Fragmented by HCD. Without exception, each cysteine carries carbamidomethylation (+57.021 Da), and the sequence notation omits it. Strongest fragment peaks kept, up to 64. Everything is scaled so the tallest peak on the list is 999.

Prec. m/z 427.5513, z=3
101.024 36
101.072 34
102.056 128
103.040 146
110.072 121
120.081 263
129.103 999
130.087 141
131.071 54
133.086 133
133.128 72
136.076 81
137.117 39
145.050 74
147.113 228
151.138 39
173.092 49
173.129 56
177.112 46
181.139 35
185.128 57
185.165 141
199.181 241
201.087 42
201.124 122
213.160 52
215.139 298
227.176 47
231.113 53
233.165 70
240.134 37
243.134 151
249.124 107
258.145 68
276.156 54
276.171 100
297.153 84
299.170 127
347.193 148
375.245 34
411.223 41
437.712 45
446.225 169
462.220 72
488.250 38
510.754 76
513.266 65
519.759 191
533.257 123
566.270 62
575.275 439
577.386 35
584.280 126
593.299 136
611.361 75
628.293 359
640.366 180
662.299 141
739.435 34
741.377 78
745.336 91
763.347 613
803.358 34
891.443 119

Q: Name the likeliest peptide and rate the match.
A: {"IEFKTEADAEK": "99%"}

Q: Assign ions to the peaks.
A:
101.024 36 none
101.072 34 none
102.056 128 imm(E)
103.040 146 none
110.072 121 none
120.081 263 imm(F)
129.103 999 y1-H2O
130.087 141 y1-NH3
131.071 54 none
133.086 133 none
133.128 72 none
136.076 81 none
137.117 39 none
145.050 74 none
147.113 228 y1
151.138 39 none
173.092 49 internal EA-CO
173.129 56 none
177.112 46 none
181.139 35 none
185.128 57 none
185.165 141 none
199.181 241 none
201.087 42 internal EA
201.124 122 none
213.160 52 none
215.139 298 a2
227.176 47 none
231.113 53 none
233.165 70 none
240.134 37 none
243.134 151 b2
249.124 107 none
258.145 68 y2-H2O
276.156 54 y2
276.171 100 internal FK
297.153 84 none
299.170 127 none
347.193 148 y3
375.245 34 none
411.223 41 none
437.712 45 y8-NH3²⁺
446.225 169 y8²⁺
462.220 72 y4
488.250 38 none
510.754 76 y9-H2O²⁺
513.266 65 none
519.759 191 y9²⁺
533.257 123 y5
566.270 62 none
575.275 439 y10-H2O²⁺
577.386 35 none
584.280 126 y10²⁺
593.299 136 none
611.361 75 none
628.293 359 none
640.366 180 none
662.299 141 y6
739.435 34 none
741.377 78 none
745.336 91 y7-H2O
763.347 613 y7
803.358 34 none
891.443 119 y8

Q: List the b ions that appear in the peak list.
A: b2.